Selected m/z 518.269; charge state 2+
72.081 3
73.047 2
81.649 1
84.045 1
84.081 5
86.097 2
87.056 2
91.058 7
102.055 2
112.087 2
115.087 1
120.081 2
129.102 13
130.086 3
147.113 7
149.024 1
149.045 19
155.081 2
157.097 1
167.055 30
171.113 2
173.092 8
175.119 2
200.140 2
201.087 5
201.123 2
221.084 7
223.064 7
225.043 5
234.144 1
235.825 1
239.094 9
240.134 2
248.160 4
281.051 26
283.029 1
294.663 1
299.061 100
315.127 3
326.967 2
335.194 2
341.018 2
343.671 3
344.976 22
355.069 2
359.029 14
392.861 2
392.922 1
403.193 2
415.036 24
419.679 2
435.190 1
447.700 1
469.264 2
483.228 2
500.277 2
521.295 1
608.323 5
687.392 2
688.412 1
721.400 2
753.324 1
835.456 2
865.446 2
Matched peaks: imm(V) (72.08) | imm(E-H2O) (84.05) | imm(K-NH3) (84.08) | imm(L/I) (86.10) | imm(N) (87.06) | imm(E) (102.06) | y1-H2O (129.10) | y1-NH3 (130.09) | y1 (147.11) | a2 (173.09) | b2 (201.09) | y2 (234.14) | b3 (315.13) | y3 (335.19) | y5 (521.30) | y6 (608.32) | y7 (721.40) | y8 (835.46)
Candidates, best first:
  AENISVSTSK (prob. 0.90)
PTMs: none
Chemical formula: C42H74N12O18
Calculated monoisotopic mass: 1034.5244 Da
Explained intensity: 17%
Cleavages seen: 7 of 9
Protein match: PHD finger protein 3 (Phf3, B2RQG2)
Protein positions: 1505-1514
Order not shown by the fragments: A1-E2, V6-S7

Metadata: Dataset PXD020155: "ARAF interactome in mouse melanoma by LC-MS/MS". The origin of the sample is Mus musculus. Experimental condition: strain: NRAS-mutated mouse melanoma cells; material: cultured melanoma cells; medium: HAM F-12 with 10% fetal bovine serum; extract: anti-ARAF immunoprecipitation, on-bead tryptic digest. For digestion, trypsin was used. Acquired on Q Exactive HF-X with HCD.